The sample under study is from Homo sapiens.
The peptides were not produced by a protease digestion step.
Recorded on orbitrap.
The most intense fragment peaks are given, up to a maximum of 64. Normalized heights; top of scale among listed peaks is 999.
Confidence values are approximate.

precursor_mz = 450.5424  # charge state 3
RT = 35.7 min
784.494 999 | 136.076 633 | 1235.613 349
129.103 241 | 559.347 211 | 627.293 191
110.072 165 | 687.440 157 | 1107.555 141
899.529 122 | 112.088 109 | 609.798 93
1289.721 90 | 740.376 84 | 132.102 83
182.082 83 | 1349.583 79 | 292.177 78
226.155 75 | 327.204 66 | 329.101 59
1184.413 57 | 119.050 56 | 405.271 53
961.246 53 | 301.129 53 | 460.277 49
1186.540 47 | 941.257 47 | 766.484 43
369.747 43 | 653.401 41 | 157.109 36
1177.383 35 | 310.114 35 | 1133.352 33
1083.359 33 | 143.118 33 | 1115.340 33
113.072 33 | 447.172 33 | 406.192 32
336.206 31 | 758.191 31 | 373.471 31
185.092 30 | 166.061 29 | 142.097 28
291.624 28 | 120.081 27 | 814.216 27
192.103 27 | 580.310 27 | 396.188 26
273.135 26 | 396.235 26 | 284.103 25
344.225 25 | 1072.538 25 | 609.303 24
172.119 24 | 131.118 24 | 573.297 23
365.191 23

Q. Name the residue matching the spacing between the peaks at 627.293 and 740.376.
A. The residue mass of leucine or isoleucine (L/I) is 113.084, which matches the gap of 113.083.

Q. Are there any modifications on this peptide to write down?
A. None to report.

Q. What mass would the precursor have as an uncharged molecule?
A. 1348.605 Da, calculated as (m/z − 1.00728) × 3.

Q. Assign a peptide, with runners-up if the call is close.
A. YHGDHLSRAMY
Reliability: almost certain, 99%
Next best: nothing close

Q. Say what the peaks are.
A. {"imm. H": 110.072, "imm. R-NH3": 112.088, "imm. Y": 136.076, "y1": 182.082, "a2": 273.135, "b2": 301.129, "internal HGD": 310.114, "y10+++": 396.188, "internal HGDH": 447.172, "y5": 627.293, "y6": 740.376, "y10": 1186.540}